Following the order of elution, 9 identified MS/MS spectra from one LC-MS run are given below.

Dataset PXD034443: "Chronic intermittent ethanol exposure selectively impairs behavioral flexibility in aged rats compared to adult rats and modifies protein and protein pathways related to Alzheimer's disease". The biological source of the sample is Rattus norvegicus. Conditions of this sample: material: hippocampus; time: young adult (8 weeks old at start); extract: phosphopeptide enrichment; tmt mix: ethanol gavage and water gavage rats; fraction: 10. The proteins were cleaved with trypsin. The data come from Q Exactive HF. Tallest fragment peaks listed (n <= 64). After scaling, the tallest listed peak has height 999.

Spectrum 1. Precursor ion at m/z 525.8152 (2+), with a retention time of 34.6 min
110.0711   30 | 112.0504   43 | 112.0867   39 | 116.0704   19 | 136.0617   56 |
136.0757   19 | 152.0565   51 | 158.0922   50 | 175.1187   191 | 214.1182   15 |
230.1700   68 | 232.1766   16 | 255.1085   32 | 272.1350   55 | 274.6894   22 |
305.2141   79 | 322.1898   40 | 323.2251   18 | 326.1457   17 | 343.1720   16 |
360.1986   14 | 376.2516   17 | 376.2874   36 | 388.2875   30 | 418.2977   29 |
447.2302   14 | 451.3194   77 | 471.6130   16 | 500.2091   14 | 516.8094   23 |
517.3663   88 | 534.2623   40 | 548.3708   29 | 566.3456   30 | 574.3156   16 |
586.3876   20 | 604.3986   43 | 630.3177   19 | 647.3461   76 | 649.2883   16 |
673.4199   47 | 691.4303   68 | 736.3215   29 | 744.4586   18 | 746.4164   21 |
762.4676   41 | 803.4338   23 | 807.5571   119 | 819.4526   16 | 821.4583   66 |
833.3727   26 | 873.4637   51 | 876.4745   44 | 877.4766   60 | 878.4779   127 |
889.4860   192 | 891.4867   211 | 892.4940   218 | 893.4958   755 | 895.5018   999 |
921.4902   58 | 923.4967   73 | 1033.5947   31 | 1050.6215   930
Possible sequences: {"[TMTpro]-VISSANR": "very likely, 90%"}
Marked peaks: 175.1187 y1+, 360.1986 y3+, 447.2302 y4+, 534.2623 y5+, 647.3461 y6+, 517.3663 b2+, 604.3986 b3+, 691.4303 b4+, 762.4676 b5+, 158.0922 y1-NH3+, 272.1350 y2-NH3+, 343.1720 y3-NH3+, 630.3177 y6-NH3+, 586.3876 b3-H2O+, 673.4199 b4-H2O+, 744.4586 b5-H2O+, 376.2874 a1+, 516.8094 precursor-H2O++, 1050.6215 precursor+, 112.0867 immonium R-NH3, 305.2141 intact tag

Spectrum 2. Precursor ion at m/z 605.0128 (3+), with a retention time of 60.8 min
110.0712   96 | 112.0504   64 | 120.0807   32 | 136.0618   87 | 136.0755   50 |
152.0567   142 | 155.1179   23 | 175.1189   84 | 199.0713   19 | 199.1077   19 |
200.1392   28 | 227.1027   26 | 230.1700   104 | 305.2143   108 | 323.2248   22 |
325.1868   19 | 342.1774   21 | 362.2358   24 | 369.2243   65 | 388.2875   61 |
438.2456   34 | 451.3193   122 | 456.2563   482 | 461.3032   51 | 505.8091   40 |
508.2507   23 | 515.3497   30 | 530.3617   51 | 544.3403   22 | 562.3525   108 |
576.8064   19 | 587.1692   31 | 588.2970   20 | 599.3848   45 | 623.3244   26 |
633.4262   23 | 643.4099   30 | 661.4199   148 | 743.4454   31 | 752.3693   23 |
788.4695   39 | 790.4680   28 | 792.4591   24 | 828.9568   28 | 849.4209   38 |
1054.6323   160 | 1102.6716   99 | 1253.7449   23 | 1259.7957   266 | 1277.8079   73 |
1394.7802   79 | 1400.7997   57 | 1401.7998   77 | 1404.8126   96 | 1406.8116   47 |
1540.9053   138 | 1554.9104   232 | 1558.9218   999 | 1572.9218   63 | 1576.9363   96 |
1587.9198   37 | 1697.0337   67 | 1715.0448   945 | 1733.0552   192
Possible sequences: {"[TMTpro]-GVTVPK[TMTpro]S[Phospho]PPSR": "near certain, 99%"}
Marked peaks: 175.1189 y1+, 456.2563 y4+, 576.8064 y7++, 362.2358 b1+, 461.3032 b2+, 562.3525 b3+, 661.4199 b4+, 342.1774 y3-NH3+, 438.2456 y4-H2O+, 1054.6323 y7-H3PO4+, 544.3403 b3-H2O+, 643.4099 b4-H2O+, 1259.7957 b7-H3PO4+, 633.4262 a4+, 305.2143 intact tag

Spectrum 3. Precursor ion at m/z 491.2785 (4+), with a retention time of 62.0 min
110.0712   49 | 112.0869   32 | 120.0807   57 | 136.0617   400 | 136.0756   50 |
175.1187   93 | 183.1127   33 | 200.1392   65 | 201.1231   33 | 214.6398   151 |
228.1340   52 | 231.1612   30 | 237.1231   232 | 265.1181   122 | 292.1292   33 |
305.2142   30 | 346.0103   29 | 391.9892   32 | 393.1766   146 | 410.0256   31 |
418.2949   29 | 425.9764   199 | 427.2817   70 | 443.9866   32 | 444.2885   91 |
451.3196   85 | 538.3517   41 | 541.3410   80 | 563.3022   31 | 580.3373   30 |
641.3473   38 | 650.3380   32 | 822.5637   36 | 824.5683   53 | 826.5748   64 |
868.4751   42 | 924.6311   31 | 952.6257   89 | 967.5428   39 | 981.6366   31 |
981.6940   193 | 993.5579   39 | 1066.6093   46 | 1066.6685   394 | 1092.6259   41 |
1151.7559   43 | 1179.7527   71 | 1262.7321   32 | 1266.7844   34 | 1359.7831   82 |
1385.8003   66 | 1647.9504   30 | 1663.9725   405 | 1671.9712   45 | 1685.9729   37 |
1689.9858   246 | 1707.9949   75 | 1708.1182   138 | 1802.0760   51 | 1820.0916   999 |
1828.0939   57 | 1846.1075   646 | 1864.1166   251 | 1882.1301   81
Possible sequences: {"[TMTpro]-RPPVVVNLSTS[Phospho]PRR": "very likely, 90%"}
Marked peaks: 175.1187 y1+, 214.6398 y3++, 231.1612 b1++, 427.2817 b5++, 952.6257 b6+, 1066.6685 b7+, 1179.7527 b8+, 1266.7844 b9+, 541.3410 b2-NH3+, 924.6311 a6+, 1151.7559 a8+, 112.0869 immonium R-NH3, 305.2142 intact tag

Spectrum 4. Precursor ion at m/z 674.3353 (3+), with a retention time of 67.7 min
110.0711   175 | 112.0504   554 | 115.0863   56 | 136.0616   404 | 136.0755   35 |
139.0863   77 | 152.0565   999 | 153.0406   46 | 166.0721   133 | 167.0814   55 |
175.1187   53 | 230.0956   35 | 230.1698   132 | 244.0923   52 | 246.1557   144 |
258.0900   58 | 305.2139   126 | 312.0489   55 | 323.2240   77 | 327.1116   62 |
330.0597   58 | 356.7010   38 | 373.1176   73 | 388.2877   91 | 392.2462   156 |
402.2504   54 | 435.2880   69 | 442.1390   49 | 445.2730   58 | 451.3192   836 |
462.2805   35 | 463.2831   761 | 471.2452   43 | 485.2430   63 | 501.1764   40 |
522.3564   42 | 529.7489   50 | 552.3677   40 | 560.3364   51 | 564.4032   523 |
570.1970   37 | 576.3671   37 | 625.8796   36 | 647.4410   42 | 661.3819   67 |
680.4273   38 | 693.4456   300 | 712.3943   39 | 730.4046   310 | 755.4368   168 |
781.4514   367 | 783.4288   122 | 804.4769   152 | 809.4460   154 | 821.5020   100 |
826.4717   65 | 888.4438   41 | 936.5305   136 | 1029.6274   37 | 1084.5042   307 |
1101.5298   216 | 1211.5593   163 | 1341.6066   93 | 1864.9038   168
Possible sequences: {"[TMTpro]-SAPTS[Phospho]PC[Carbamidomethyl]DQELK[TMTpro]": "near certain, 99%"}
Marked peaks: 451.3192 y1+, 564.4032 y2+, 693.4456 y3+, 821.5020 y4+, 936.5305 y5+, 392.2462 b1+, 463.2831 b2+, 560.3364 b3+, 661.3819 b4+, 804.4769 y4-NH3+, 402.2504 y4-H2O++, 445.2730 b2-H2O+, 730.4046 b5-H3PO4+, 435.2880 a2+, 373.1176 internal PC[Carbamidomethyl]D, 501.1764 internal PC[Carbamidomethyl]DQ, 305.2139 intact tag

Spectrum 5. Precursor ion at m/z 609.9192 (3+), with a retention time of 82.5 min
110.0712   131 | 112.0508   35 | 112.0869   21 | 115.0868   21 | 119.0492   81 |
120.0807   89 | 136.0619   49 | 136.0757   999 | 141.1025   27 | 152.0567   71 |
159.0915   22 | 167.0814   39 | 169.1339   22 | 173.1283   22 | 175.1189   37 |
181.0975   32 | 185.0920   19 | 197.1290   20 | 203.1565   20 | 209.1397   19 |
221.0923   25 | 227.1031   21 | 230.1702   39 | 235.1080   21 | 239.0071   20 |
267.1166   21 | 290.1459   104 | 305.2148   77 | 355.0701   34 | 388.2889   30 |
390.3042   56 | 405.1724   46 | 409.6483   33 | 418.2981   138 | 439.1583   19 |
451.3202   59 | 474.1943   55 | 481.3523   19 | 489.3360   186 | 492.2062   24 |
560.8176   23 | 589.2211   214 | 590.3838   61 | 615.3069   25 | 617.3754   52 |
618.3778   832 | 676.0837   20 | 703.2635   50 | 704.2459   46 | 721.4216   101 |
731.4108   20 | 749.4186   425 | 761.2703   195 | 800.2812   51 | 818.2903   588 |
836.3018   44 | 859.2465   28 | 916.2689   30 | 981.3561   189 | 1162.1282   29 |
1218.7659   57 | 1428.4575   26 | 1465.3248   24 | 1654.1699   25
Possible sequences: {"[TMTpro]-LAEMYGGDDS[Phospho]DRD": "near certain, 99%"}
Marked peaks: 290.1459 y2+, 405.1724 y3+, 859.2465 y7+, 916.2689 y8+, 418.2981 b1+, 489.3360 b2+, 618.3778 b3+, 749.4186 b4+, 474.1943 y4-H3PO4+, 589.2211 y5-H3PO4+, 704.2459 y6-H3PO4+, 761.2703 y7-H3PO4+, 818.2903 y8-H3PO4+, 409.6483 y8-H3PO4++, 981.3561 y9-H3PO4+, 731.4108 b4-H2O+, 390.3042 a1+, 590.3838 a3+, 721.4216 a4+, 221.0923 internal YG, 112.0869 immonium R-NH3, 136.0757 immonium Y, 305.2148 intact tag

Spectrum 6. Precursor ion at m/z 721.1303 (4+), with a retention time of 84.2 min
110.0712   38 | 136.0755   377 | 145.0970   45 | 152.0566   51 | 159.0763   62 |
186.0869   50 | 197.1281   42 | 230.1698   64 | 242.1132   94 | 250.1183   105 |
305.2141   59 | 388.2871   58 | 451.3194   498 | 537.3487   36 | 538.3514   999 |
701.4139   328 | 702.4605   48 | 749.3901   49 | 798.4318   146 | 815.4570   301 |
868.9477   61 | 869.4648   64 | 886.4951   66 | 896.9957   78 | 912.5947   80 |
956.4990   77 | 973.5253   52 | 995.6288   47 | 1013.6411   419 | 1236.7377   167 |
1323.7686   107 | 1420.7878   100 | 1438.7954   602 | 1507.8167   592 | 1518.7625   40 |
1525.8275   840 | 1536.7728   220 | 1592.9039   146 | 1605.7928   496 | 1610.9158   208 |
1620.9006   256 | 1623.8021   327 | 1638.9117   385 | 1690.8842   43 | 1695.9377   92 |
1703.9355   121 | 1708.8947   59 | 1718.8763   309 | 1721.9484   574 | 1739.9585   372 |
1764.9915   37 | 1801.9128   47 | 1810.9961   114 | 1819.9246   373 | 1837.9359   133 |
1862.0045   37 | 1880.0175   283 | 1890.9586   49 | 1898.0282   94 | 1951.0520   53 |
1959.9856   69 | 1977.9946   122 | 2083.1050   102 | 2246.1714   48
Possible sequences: {"[TMTpro]-LQRPLTPGS[Phospho]SDSLTASANYSK[TMTpro]": "very likely, 85%", "[TMTpro]-LQRPLTPGSS[Phospho]DSLTASANYSK[TMTpro]": "long shot, 10%"}
The peaks do not settle the modification site.
Marked peaks for the leading candidate: 451.3194 y1+, 538.3514 y2+, 701.4139 y3+, 815.4570 y4+, 886.4951 y5+, 973.5253 y6+, 702.4605 b3+, 912.5947 b5+, 1013.6411 b6+, 1536.7728 b11+, 1623.8021 b12+, 868.9477 b13++, 1837.9359 b14+, 798.4318 y4-NH3+, 869.4648 y5-NH3+, 956.4990 y6-NH3+, 995.6288 b6-H2O+, 1236.7377 b9-H3PO4+, 1323.7686 b10-H3PO4+, 1438.7954 b11-H3PO4+, 1518.7625 b11-H2O+, 1525.8275 b12-H3PO4+, 1605.7928 b12-H2O+, 1638.9117 b13-H3PO4+, 1718.8763 b13-H2O+, 1739.9585 b14-H3PO4+, 1819.9246 b14-H2O+, 1810.9961 b15-H3PO4+, 1890.9586 b15-H2O+, 1898.0282 b16-H3PO4+, 1977.9946 b16-H2O+, 2083.1050 b18-H3PO4+, 2246.1714 b19-H3PO4+, 159.0763 internal AS, 186.0869 internal AN, 136.0755 immonium Y, 305.2141 intact tag

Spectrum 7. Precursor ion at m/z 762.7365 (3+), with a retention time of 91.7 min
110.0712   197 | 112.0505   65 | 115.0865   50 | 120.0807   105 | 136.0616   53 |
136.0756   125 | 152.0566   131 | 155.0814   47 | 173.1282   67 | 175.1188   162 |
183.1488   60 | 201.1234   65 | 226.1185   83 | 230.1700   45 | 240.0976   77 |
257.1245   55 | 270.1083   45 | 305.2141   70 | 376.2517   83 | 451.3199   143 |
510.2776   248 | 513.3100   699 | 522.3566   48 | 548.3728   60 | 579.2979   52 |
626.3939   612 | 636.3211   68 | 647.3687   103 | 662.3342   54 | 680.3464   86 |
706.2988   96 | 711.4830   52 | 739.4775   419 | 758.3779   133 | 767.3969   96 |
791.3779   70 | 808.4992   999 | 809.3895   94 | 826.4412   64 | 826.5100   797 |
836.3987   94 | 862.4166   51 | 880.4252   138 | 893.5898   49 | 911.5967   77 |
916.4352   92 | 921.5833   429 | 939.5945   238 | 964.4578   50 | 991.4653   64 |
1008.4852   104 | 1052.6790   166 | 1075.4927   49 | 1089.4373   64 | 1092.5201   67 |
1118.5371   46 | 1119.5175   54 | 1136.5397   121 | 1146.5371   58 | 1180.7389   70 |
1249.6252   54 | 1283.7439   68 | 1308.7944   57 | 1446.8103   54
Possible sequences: {"[TMTpro]-AHLLSLLQQAETS[Phospho]PTHR": "near certain, 98%"}
Marked peaks: 175.1188 y1+, 510.2776 y4+, 376.2517 b1+, 513.3100 b2+, 626.3939 b3+, 739.4775 b4+, 826.5100 b5+, 939.5945 b6+, 1052.6790 b7+, 1180.7389 b8+, 1308.7944 b9+, 579.2979 y5-H3PO4+, 680.3464 y6-H3PO4+, 809.3895 y7-H3PO4+, 880.4252 y8-H3PO4+, 1008.4852 y9-H3PO4+, 1089.4373 y9-NH3+, 1136.5397 y10-H3PO4+, 1249.6252 y11-H3PO4+, 808.4992 b5-H2O+, 921.5833 b6-H2O+, 711.4830 a4+, 911.5967 a6+, 173.1282 internal LS-CO, 201.1234 internal LS, 257.1245 internal QQ, 110.0712 immonium H, 305.2141 intact tag

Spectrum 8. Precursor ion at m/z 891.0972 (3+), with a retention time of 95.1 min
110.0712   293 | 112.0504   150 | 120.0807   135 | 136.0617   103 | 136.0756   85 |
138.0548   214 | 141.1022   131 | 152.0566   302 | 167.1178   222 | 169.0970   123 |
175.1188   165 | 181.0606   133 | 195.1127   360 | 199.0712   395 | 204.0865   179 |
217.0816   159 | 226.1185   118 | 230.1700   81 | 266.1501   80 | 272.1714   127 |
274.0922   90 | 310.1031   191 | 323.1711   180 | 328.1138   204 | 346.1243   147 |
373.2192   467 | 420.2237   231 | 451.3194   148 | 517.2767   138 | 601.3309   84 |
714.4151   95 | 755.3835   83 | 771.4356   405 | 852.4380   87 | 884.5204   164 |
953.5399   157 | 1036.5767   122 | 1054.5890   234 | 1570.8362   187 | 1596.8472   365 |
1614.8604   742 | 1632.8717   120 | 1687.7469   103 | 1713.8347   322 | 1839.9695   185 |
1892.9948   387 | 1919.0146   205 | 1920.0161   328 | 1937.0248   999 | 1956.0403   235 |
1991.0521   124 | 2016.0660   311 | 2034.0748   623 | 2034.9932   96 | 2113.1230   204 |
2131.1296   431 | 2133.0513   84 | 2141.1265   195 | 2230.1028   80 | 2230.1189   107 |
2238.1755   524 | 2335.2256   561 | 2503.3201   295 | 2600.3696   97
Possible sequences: {"[Acetyl]-SSEPPPPPQPPTHQTS[Phospho]IGLLDTPR": "very likely, 95%"}
Marked peaks: 175.1188 y1+, 272.1714 y2+, 373.2192 y3+, 601.3309 y5+, 714.4151 y6+, 771.4356 y7+, 884.5204 y8+, 2034.9932 y18+, 217.0816 b2+, 346.1243 b3+, 953.5399 y9-H3PO4+, 1054.5890 y10-H3PO4+, 1614.8604 y15-H3PO4+, 1839.9695 y17-H3PO4+, 1937.0248 y18-H3PO4+, 2034.0748 y19-H3PO4+, 2131.1296 y20-H3PO4+, 199.0712 b2-H2O+, 328.1138 b3-H2O+, 167.1178 internal PP-CO, 195.1127 internal PP, 226.1185 internal PQ, 323.1711 internal PPQ, 420.2237 internal PPPQ, 517.2767 internal PPPPQ, 110.0712 immonium H

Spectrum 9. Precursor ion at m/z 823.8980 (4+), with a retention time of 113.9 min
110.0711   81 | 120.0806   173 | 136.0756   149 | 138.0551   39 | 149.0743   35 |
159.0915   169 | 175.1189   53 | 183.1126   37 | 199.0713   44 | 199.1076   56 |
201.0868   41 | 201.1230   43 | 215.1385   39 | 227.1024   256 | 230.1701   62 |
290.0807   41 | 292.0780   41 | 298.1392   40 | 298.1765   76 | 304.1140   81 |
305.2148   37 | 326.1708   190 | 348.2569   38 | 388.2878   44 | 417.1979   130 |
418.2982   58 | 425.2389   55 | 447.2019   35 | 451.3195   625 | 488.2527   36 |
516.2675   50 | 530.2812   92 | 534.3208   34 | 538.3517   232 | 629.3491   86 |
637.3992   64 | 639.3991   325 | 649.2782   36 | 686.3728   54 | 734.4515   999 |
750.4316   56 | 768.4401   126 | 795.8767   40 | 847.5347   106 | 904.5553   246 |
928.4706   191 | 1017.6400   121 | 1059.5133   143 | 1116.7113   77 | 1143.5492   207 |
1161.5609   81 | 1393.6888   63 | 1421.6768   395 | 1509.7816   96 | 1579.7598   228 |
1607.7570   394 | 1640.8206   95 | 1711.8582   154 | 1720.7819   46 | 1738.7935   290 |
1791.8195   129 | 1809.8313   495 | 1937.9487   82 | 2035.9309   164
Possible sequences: {"[TMTpro]-RDSFIGT[Phospho]PYWMAPEVVMC[Carbamidomethyl]ETSK[TMTpro]": "very likely, 85%", "[TMTpro]-RDS[Phospho]FIGTPYWMAPEVVMC[Carbamidomethyl]ETSK[TMTpro]": "long shot, 10%"}
The peaks do not settle the modification site.
Marked peaks for the leading candidate: 451.3195 y1+, 538.3517 y2+, 639.3991 y3+, 768.4401 y4+, 928.4706 y5+, 1059.5133 y6+, 1161.5609 b7+, 1421.6768 b9+, 1607.7570 b10+, 1738.7935 b11+, 1809.8313 b12+, 2035.9309 b14+, 750.4316 y4-H2O+, 1143.5492 b7-H2O+, 1509.7816 b10-H3PO4+, 1640.8206 b11-H3PO4+, 1720.7819 b11-H2O+, 1711.8582 b12-H3PO4+, 1791.8195 b12-H2O+, 1937.9487 b14-H3PO4+, 1393.6888 a9+, 1579.7598 a10+, 199.1076 internal PE-CO, 227.1024 internal PE, 290.0807 internal C[Carbamidomethyl]E, 292.0780 internal MC[Carbamidomethyl], 298.1392 internal APE, 326.1708 internal PEV, 425.2389 internal PEVV, 447.2019 internal PYW, 649.2782 internal PYWMA, 120.0806 immonium F, 136.0756 immonium Y, 159.0915 immonium W, 305.2148 intact tag